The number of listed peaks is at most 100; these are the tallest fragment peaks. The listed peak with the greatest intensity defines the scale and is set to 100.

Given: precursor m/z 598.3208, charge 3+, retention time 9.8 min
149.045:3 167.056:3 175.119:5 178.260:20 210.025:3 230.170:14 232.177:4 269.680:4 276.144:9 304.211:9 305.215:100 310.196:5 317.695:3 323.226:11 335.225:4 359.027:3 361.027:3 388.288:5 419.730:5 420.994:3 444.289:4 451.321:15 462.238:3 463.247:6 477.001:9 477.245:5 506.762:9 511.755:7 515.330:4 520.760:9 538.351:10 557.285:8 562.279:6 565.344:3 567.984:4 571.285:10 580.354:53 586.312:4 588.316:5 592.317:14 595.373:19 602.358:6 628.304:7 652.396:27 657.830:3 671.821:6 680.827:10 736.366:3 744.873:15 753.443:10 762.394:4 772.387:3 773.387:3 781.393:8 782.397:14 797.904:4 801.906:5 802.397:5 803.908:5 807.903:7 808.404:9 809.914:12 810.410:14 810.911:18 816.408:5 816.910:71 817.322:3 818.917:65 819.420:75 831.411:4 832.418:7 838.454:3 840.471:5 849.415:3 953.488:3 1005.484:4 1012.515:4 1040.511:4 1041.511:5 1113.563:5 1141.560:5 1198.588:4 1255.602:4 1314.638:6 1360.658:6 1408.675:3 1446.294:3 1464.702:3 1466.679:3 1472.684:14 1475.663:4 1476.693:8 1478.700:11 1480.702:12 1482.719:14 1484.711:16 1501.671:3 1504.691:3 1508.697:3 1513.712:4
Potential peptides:
- (+304.21)-RASC(+57.02)SSSTGGSK(+304.21) [99%]
Mods: a TMTpro tag on the N-terminus, carbamidomethylation on C4 and a TMTpro tag on K12; Elemental formula: C59[13C]14H127N19[15N]4O26S; Mass error: +0.6 ppm; Bond coverage: 7 of 11; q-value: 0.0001; Source protein: Glycogen [starch] synthase, muscle (Gys1, Q9Z1E4); Residues: 696-707; Organism: Mus musculus
Annotation: 269.68 y2^2, 305.22 intact tag, 310.20 b3^2, 317.70 y4-H2O^2, 451.32 y1, 477.25 b6^2, 511.76 b7-H2O^2, 515.33 b2-NH3, 520.76 b7^2, 538.35 y2, 562.28 b8-H2O^2, 571.29 b8^2, 592.32 precursor-H2O^3, 595.37 y3, 602.36 b3-NH3, 628.30 b10^2, 652.40 y4, 671.82 b11^2, 753.44 y5, 762.39 b4-NH3, 840.47 y6, 849.42 b5-NH3, 953.49 b6, 1012.52 a7, 1040.51 b7, 1041.51 b7 isotope, 1113.56 a8, 1141.56 b8, 1198.59 b9, 1255.60 b10, 1314.64 y11-H2O

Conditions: The sample is from Mus musculus. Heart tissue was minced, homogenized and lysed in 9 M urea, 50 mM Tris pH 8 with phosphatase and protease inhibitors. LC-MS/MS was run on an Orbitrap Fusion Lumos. The sample: material: heart. Proteins were subjected to digestion with trypsin. Measured on Orbitrap Fusion Lumos (HCD).